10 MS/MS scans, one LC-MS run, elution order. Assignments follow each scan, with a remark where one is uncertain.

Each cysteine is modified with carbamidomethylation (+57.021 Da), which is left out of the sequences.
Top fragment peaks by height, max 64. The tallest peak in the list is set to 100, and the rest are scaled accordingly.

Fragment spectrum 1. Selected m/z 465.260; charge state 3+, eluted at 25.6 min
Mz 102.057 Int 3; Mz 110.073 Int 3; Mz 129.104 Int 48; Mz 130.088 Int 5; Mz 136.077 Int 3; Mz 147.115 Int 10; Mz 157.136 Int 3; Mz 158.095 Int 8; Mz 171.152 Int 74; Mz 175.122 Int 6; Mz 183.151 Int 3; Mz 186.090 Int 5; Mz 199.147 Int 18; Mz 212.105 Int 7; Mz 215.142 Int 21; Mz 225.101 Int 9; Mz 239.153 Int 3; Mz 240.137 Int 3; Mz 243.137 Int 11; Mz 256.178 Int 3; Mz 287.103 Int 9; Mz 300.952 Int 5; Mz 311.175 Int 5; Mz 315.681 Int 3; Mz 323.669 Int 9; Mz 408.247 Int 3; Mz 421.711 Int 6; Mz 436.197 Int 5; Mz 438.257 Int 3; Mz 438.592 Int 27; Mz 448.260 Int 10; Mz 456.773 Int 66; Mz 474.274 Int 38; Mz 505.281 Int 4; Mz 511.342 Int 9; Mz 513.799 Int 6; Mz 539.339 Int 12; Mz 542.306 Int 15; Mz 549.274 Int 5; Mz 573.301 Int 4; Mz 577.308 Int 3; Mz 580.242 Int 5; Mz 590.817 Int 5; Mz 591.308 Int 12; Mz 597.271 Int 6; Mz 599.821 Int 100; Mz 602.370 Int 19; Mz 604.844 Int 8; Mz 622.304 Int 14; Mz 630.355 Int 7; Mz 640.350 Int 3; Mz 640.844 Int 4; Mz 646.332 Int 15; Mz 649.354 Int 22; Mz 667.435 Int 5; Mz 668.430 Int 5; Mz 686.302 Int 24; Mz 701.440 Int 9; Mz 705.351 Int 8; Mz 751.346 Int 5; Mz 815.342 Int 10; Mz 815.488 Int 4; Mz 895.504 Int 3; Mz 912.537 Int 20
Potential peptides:
- NAAIEKHPELGSK - 45%
- something else - 55%
Labelled peaks:
129.104,y_1-H2O
448.260,y_8++
147.115,y_1
604.844,y_11++
158.095,a_2
630.355,y_6
130.088,y_1-NH3
186.090,b_2
110.073,H immonium
315.681,y_6++
895.504,y_8
102.057,E immonium

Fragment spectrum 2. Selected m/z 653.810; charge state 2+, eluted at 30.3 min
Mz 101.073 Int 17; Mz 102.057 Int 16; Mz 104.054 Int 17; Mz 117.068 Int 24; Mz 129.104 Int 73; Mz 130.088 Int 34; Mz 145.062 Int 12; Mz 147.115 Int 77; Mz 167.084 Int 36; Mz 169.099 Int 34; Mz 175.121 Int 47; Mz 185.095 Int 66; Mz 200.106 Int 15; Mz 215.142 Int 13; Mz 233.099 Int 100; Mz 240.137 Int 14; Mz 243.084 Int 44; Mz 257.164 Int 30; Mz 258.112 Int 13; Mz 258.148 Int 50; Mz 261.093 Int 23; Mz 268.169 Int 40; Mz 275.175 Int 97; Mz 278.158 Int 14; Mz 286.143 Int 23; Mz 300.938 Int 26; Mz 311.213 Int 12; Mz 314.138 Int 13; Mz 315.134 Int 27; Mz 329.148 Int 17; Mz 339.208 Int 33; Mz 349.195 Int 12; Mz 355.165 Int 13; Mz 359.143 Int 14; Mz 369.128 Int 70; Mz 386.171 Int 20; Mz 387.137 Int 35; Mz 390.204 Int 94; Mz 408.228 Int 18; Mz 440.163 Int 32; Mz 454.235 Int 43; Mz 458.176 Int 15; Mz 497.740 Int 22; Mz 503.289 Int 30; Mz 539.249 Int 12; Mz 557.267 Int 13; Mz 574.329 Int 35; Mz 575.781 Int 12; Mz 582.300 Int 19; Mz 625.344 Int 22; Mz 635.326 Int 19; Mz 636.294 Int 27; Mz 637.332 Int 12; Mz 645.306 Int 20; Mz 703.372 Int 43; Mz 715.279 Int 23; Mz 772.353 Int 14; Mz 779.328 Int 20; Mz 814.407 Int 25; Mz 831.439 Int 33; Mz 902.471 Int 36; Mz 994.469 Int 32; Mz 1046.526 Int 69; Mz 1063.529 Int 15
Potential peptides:
- EMGSAQEALN[Deamidated]QK - 99%
Calculated mass: 1305.5871 Da
Backbone bonds with an ion: 9 of 11
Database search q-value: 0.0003
Labelled peaks:
233.099,a_2
275.175,y_2
390.204,y_3
147.115,y_1
129.104,y_1-H2O
1046.526,y_10
258.148,y_2-NH3
243.084,b_2-H2O
703.372,y_6
902.471,y_8
574.329,y_5
387.137,b_4-H2O
130.088,y_1-NH3
831.439,y_7
257.164,y_2-H2O
503.289,y_4
814.407,y_7-NH3
117.068,internal GS-CO
261.093,b_2
715.279,b_7-H2O
101.073,Q immonium
104.054,M immonium
329.148,internal AQE
102.057,a_1
458.176,b_5-H2O
200.106,internal AQ
258.112,internal QE
145.062,internal GS

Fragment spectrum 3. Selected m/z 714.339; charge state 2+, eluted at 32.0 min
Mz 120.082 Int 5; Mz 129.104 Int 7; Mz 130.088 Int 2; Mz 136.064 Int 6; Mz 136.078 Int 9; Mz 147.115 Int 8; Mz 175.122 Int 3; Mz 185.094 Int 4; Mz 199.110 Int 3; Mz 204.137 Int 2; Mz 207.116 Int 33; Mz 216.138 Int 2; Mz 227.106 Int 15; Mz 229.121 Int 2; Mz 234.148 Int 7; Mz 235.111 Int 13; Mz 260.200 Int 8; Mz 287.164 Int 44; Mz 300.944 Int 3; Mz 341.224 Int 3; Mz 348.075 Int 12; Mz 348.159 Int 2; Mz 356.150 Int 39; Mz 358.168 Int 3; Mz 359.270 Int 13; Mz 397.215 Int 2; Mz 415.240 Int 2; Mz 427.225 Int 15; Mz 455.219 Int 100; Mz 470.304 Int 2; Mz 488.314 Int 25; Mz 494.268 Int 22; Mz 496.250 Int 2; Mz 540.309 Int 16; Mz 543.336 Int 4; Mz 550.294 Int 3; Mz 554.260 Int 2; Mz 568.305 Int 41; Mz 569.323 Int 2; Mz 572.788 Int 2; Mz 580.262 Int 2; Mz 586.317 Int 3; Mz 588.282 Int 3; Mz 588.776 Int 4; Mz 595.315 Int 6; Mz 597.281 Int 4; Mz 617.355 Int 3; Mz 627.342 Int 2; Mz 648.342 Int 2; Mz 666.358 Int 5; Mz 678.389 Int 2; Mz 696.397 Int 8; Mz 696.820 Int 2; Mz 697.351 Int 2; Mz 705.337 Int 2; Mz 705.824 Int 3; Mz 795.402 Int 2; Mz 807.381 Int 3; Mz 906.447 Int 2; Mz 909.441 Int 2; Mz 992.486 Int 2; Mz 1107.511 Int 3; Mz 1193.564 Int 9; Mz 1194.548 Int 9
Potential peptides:
- SFS[Dehydrated]NTNEATPYSK - 65%
- SFSNT[Dehydrated]NEATPYSK - 20%
Protein's organism: Carnobacterium divergens
Labelled peaks (best match):
455.219,y_8++
207.116,a_2
494.268,y_4
235.111,b_2
136.078,Y immonium
1193.564,y_11
147.115,y_1
234.148,y_2
129.104,y_1-H2O
595.315,y_5
666.358,y_6
120.082,F immonium
597.281,y_11++
588.776,y_11-NH3++
705.824,precursor-NH3++
588.282,y_11-H2O++
1107.511,y_10-NH3
199.110,internal TP
130.088,y_1-NH3
992.486,y_9-H2O
397.215,y_3
705.337,precursor-H2O++
795.402,y_7
348.159,internal PYS
909.441,y_8
554.260,y_10-NH3++
648.342,y_6-H2O
216.138,y_2-H2O

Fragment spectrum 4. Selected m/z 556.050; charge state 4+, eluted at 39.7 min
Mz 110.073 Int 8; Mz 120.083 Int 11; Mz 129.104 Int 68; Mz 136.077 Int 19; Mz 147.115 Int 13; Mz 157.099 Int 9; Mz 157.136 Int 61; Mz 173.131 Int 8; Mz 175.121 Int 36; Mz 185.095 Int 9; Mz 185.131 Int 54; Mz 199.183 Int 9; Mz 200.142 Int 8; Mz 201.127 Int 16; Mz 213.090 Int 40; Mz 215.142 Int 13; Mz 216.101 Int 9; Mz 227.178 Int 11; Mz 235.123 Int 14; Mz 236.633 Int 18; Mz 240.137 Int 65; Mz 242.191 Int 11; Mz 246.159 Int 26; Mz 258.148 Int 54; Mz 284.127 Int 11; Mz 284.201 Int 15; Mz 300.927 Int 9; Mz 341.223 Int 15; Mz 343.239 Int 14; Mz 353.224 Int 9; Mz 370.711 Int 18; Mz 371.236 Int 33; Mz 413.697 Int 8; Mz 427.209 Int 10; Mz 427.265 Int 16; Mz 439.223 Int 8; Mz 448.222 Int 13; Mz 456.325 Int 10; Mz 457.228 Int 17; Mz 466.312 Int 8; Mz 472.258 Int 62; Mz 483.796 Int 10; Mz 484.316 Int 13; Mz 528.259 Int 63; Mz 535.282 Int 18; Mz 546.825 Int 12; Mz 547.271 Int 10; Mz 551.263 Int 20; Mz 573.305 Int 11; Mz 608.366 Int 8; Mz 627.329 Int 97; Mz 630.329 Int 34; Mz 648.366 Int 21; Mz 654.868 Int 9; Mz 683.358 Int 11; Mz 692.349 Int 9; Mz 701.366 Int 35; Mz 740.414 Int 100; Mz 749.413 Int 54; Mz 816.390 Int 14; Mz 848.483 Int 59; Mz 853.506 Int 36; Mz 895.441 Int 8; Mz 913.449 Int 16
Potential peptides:
- LKPHFIIENTNPDAGTPEAR picked at isotope +1 - 90%
Calculated mass: 2219.1335 Da
Backbone bonds with an ion: 10 of 19
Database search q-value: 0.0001
Labelled peaks:
472.258,y_4
175.121,y_1
701.366,y_7
630.329,y_6
246.159,y_2
236.633,y_4++
457.228,y_9++
913.449,y_9
816.390,y_8
448.222,y_9-H2O++
546.825,b_9++
683.358,y_7-H2O
573.305,y_5
242.191,b_2
120.083,F immonium
284.127,internal PDA
895.441,y_9-H2O
110.073,H immonium
608.366,internal PHFII

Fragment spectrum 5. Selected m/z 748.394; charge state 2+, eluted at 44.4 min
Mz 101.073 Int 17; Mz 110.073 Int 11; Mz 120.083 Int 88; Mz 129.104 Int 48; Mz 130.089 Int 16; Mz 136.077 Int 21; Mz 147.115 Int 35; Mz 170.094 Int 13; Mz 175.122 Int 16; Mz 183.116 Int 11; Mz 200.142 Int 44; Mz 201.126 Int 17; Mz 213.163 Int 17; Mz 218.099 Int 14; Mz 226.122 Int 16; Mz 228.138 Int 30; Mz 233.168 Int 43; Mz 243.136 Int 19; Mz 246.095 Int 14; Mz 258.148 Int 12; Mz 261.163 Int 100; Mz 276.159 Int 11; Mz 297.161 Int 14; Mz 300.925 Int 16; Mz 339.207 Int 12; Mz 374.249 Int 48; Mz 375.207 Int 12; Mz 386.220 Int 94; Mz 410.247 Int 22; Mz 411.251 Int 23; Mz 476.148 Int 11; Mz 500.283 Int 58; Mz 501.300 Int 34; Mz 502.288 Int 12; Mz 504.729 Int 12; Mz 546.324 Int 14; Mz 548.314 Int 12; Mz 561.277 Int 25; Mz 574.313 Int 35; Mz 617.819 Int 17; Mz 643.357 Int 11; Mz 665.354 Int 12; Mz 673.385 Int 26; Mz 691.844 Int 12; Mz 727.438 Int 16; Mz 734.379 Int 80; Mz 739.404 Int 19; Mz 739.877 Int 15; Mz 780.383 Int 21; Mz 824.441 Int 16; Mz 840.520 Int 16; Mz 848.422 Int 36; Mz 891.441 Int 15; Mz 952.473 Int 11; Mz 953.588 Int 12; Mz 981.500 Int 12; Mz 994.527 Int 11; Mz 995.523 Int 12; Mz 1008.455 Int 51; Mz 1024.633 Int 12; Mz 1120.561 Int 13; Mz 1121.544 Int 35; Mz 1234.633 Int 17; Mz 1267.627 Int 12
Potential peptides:
- LFILCNPHNPGGR picked at isotope +1 - 99%
Calculated mass: 1493.7562 Da
Backbone bonds with an ion: 8 of 12
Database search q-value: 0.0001
Labelled peaks:
261.163,b_2
386.220,y_4
120.083,F immonium
734.379,y_7
1008.455,y_9
374.249,b_3
233.168,a_2
848.422,y_8
1121.544,y_10
561.277,y_10++
617.819,y_11++
1234.633,y_11
175.122,y_1
995.523,b_8
504.729,y_9++
110.073,H immonium

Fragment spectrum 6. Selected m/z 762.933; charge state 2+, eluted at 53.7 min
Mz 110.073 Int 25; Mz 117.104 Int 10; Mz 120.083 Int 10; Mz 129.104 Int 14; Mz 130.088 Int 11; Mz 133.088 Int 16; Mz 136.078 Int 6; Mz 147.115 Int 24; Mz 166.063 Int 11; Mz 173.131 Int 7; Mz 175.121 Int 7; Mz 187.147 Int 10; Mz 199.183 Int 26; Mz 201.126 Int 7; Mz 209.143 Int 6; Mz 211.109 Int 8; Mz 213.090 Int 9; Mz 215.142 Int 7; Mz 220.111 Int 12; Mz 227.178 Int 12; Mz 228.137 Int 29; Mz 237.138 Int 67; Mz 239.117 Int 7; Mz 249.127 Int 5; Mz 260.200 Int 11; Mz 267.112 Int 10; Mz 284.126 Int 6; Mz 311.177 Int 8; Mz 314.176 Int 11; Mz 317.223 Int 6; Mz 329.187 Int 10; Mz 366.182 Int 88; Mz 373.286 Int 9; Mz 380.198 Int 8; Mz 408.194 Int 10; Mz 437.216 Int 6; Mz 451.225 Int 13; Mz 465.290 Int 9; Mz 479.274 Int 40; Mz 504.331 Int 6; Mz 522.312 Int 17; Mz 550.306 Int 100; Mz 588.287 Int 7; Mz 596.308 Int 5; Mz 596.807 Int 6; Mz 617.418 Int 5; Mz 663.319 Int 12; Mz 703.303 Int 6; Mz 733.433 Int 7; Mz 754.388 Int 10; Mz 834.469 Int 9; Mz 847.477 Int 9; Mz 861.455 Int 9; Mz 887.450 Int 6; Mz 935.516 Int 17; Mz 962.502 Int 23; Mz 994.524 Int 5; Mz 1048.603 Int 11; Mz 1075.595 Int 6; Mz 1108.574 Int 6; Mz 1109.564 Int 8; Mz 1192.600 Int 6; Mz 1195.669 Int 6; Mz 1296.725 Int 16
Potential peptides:
- VQTFLTTTSLDGIK picked at isotope +1 - 99%
Calculated mass: 1522.8243 Da
Backbone bonds with an ion: 8 of 13
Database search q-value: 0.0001
Labelled peaks:
228.137,b_2
147.115,y_1
962.502,b_9-NH3
935.516,y_9
1296.725,y_12
129.104,y_1-H2O
260.200,y_2
130.088,y_1-NH3
1048.603,y_10
329.187,b_3
120.083,F immonium
834.469,y_8
211.109,b_2-NH3
311.177,b_3-H2O
317.223,y_3
1195.669,y_11

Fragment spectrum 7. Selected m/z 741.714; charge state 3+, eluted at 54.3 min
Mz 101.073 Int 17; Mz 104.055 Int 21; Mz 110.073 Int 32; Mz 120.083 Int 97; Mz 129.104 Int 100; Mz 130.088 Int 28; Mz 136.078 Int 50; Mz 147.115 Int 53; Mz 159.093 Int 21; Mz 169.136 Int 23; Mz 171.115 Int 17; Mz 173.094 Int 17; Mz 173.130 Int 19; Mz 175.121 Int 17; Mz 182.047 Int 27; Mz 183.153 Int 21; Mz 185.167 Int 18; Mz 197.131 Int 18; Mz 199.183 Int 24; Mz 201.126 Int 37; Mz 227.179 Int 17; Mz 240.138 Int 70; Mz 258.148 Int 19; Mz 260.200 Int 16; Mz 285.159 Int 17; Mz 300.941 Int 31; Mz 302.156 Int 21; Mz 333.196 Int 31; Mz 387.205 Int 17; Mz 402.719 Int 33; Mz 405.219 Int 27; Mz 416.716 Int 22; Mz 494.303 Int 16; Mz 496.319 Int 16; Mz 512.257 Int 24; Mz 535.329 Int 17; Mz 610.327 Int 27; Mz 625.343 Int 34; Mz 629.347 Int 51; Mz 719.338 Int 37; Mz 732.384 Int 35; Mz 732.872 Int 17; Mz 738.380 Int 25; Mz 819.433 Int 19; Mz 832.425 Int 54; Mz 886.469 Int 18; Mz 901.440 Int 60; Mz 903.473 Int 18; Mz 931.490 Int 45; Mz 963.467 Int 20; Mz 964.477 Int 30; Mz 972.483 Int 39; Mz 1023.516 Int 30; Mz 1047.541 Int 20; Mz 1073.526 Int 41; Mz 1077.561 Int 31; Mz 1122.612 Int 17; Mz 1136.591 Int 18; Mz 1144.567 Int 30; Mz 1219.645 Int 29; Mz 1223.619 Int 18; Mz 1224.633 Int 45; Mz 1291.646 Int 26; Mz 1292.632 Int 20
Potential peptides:
- MQHPPQIVFATAYDEYALK picked at isotope +1 - 99%
Calculated mass: 2221.0878 Da
Backbone bonds with an ion: 11 of 18
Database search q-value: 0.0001
Protein's organism: Carnobacterium divergens
Labelled peaks:
129.104,y_1-H2O
120.083,F immonium
901.440,y_7
832.425,b_7
147.115,y_1
136.078,Y immonium
931.490,b_8
1073.526,y_9
972.483,y_8
719.338,b_6
110.073,H immonium
1144.567,y_10
130.088,y_1-NH3
1291.646,y_11
738.380,y_6
416.716,b_7++
104.055,M immonium
101.073,Q immonium
535.329,internal PPQIV
494.303,y_4
260.200,y_2

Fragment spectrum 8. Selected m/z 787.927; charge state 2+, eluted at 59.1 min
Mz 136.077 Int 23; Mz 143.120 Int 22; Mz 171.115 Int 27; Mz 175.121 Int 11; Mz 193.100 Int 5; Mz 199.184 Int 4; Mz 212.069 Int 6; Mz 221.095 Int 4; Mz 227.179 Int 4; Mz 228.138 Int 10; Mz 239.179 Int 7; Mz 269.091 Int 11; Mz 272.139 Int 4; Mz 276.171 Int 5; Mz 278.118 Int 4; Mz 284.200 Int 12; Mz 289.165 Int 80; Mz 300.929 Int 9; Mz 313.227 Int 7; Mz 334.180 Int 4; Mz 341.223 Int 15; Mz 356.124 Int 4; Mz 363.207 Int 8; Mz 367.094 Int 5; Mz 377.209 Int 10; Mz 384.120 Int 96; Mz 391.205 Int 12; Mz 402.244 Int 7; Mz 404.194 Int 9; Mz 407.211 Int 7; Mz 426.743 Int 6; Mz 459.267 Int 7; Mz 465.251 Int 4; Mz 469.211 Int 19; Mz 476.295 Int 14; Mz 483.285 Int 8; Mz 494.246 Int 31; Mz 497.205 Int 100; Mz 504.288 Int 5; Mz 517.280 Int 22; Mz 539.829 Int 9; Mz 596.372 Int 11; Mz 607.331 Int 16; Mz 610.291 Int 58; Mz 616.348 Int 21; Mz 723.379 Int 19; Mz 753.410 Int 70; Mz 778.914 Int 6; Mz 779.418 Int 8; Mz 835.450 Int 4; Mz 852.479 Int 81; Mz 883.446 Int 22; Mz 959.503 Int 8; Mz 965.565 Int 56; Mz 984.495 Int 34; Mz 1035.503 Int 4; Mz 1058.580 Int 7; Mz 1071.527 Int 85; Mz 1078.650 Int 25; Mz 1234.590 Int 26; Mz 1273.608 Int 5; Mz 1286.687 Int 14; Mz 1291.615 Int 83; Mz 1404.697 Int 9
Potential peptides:
- N[Ammonia-loss]NGDLLIVHVIDNR - 35%
- NN[Ammonia-loss]GDLLIVHVIDNR - 35%
- something else - 30%
Labelled peaks (best match):
497.205,b_5
384.120,b_4
852.479,y_7
289.165,y_2
753.410,y_6
610.291,b_6
965.565,y_8
1078.650,y_9
517.280,y_4
616.348,y_5
723.379,b_7
469.211,a_5
1286.687,b_12
596.372,y_10++
269.091,b_3
175.121,y_1
539.829,y_9++
404.194,y_3
483.285,y_8++
779.418,precursor-NH3++
959.503,b_9
1058.580,b_10
426.743,y_7++
212.069,b_2
367.094,b_4-NH3
272.139,y_2-NH3
465.251,internal HVID
227.179,internal LL
199.184,internal LL-CO
356.124,a_4
835.450,y_7-NH3

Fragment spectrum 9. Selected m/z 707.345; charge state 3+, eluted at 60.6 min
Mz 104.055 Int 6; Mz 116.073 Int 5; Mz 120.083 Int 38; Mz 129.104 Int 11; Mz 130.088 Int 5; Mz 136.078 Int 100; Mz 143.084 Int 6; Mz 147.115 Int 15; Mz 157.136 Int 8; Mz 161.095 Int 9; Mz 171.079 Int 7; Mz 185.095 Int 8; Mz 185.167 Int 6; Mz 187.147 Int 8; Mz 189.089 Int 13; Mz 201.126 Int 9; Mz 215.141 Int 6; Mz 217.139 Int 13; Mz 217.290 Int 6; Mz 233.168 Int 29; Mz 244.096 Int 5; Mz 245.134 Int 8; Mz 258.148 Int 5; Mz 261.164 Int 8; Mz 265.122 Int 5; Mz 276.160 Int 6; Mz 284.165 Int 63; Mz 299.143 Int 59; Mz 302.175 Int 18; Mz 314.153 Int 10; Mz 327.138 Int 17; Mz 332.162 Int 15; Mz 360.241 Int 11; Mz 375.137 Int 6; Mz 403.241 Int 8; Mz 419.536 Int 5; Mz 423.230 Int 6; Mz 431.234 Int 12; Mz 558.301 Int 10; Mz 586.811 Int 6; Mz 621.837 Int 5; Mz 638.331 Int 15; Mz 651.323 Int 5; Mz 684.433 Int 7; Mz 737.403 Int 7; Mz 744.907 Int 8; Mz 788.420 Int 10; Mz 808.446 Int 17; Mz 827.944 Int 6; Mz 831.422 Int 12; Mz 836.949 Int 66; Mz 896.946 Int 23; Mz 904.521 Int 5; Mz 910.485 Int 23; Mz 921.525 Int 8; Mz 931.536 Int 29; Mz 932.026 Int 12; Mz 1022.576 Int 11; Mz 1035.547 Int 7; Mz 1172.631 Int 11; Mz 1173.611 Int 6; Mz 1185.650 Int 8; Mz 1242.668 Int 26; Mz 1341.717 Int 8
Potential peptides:
- YYMNEFVHQELELFEK picked at isotope +1 - 45%
- YYMNEFVHQELEIFEK picked at isotope +1 - 45%
Labelled peaks (best match):
136.078,Y immonium
299.143,a_2
120.083,F immonium
896.946,y_14++
327.138,b_2
147.115,y_1
831.422,y_13++
129.104,y_1-H2O
1035.547,y_8
104.055,M immonium
586.811,y_9++
423.230,y_3
276.160,y_2
375.137,internal MNE
130.088,y_1-NH3
258.148,y_2-H2O

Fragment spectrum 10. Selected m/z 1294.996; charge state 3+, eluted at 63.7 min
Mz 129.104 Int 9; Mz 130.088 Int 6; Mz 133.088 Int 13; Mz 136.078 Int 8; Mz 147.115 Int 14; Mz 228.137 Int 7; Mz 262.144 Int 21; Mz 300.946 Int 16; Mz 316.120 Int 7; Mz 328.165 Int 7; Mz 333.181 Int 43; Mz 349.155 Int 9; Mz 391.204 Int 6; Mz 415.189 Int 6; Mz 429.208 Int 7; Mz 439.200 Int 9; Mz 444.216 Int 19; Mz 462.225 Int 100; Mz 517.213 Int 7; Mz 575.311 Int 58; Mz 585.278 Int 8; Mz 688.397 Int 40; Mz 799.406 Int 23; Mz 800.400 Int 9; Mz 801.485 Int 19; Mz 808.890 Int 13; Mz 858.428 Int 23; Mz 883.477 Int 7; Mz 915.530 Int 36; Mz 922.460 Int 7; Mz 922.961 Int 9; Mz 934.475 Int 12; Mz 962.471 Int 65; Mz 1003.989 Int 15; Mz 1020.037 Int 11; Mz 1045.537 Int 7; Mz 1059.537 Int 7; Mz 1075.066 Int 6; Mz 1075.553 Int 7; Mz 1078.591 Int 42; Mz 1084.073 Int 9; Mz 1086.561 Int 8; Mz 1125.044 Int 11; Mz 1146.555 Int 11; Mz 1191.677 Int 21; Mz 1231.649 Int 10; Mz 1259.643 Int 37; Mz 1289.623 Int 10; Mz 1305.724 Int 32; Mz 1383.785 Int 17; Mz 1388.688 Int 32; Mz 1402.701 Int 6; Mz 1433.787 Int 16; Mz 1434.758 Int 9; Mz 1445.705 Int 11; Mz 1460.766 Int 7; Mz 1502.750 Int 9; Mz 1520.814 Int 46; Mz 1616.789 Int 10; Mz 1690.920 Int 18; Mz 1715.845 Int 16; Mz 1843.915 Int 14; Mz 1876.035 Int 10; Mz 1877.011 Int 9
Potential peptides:
- VDAELDRYPSIEGGNVQYGQGLSQNLYNLLIEADK picked at isotope +1 - 99%
Calculated mass: 3880.9119 Da
Backbone bonds with an ion: 26 of 34
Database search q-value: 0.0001
Protein's organism: Carnobacterium divergens
Labelled peaks:
462.225,y_4
962.471,b_8
575.311,y_5
1520.814,y_13
333.181,y_3
1078.591,y_9
688.397,y_6
1259.643,b_11
915.530,y_8
1388.688,b_12
1305.724,y_11
799.406,b_7
858.428,b_16++
262.144,y_2
1191.677,y_10
444.216,y_4-H2O
801.485,y_7
1690.920,y_15
1433.787,y_12
1715.845,b_16
1003.989,b_18++
147.115,y_1
1843.915,b_17
808.890,b_15++
934.475,a_8
1020.037,y_18++
1445.705,b_13
1146.555,b_10
1125.044,b_21++
1616.789,b_15
1231.649,a_11
922.961,b_17++ isotope
1084.073,y_19++
129.104,y_1-H2O
349.155,internal QYG
136.078,Y immonium
922.460,b_17++
1075.553,y_19-NH3++
316.120,internal DAE
228.137,internal VQ
328.165,internal GGNV
1460.766,y_27++
1402.701,b_26++
391.204,b_7-H2O++
1075.066,y_19-H2O++
130.088,y_1-NH3
415.189,b_4

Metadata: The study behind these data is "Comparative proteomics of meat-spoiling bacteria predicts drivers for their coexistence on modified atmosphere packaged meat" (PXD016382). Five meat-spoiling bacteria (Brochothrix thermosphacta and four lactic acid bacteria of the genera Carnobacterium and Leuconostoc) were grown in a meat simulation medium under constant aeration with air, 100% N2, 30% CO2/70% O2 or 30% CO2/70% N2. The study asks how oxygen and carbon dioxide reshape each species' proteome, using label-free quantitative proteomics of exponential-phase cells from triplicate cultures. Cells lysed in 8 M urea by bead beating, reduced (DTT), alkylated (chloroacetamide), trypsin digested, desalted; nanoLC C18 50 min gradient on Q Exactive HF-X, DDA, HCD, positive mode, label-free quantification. Sample details: material: bacterial cells; medium: meat simulation medium; time: exponential growth phase. enzyme=trypsin. Precursors were fragmented using HCD; instrument: Q Exactive HF-X.